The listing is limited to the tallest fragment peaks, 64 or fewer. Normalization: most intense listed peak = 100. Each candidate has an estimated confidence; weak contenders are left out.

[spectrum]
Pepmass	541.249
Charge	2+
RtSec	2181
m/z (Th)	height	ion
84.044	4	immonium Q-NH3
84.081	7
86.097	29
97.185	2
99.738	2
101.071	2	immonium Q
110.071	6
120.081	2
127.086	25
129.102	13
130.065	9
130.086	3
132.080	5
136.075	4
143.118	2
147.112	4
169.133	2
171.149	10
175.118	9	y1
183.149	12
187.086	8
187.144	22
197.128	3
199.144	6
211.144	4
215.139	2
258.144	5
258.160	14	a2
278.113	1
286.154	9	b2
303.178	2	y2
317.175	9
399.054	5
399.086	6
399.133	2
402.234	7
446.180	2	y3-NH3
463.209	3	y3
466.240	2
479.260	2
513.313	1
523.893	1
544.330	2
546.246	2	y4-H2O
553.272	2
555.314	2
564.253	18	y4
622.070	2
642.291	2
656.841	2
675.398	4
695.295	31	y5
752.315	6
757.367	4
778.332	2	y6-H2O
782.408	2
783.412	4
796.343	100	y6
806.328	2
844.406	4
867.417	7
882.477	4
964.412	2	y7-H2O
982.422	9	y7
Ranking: {"VWTMTC(+57.02)QR": "99%"}
PTMs: carbamidomethylation on C6 | Formula: C45H72N14O13S2 | Monoisotopic mass: 1080.4845 Da | Share of listed intensity explained: 43% | Cleavages seen: 7 of 7 | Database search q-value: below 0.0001 | Protein match: Beta'-coat protein (A0A3Q0KCM5) | Species: Schistosoma mansoni | Residues whose order the peaks leave open: none

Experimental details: Organism(s): Schistosoma mansoni. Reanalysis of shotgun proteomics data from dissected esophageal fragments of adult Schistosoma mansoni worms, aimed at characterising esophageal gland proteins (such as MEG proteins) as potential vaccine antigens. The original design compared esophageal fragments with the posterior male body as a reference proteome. Protein cleavage by trypsin. Instrument used: Q Exactive HF.